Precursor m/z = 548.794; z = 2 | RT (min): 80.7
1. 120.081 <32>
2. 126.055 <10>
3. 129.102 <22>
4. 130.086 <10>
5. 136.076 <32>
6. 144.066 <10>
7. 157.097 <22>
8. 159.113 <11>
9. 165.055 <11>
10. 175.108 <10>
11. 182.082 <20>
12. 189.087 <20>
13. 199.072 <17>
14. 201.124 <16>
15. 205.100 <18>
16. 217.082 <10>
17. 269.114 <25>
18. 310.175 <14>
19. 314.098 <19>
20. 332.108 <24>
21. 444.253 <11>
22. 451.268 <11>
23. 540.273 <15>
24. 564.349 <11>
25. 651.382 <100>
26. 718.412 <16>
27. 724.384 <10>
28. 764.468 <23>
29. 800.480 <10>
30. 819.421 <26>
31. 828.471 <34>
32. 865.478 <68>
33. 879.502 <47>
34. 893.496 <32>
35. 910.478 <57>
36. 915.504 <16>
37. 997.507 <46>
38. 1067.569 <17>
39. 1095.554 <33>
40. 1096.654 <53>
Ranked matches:
- VSSVRWISY, very strong
PTMs: none
Calculated monoisotopic mass: 1095.5713 Da
Matched intensity: 28%
Bonds covered: 5 of 8
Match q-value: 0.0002
Protein: Serine/threonine-protein phosphatase 4 regulatory subunit 1 (PPP4R1, Q8TF05)
Taxon: Homo sapiens
Precursor neutral mass: 1095.573 Da
Stretches of unproven order: S3-V4, R5-I7
Annotation: 136.076 is Imm-Y, 159.113 is a2, 182.082 is y1, 269.114 is y2, 540.273 is p-NH3++, 724.384 is y5, 800.480 is a7, 828.471 is b7, 910.478 is y7, 915.504 is b8, 997.507 is y8
Another precursor seems to contribute: DTDISLIRY [z=2] - 217.082 is b2, 332.108 is b3, 451.268 is y3, 564.349 is y4, 651.382 is y5, 764.468 is y6

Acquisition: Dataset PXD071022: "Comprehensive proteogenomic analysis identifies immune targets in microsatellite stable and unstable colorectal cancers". Organism: Homo sapiens. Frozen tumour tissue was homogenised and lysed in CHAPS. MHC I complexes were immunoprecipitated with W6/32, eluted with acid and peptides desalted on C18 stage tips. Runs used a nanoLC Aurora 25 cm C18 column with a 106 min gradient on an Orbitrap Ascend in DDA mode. Recorded for this sample: material: primary tumor tissue (colon); clinical group: colorectal signet ring cell carcinoma; extract: HLA class I peptides (W6/32 immunoprecipitation). Data were acquired on peptides that had not been treated with a protease. The instrument was Orbitrap Ascend.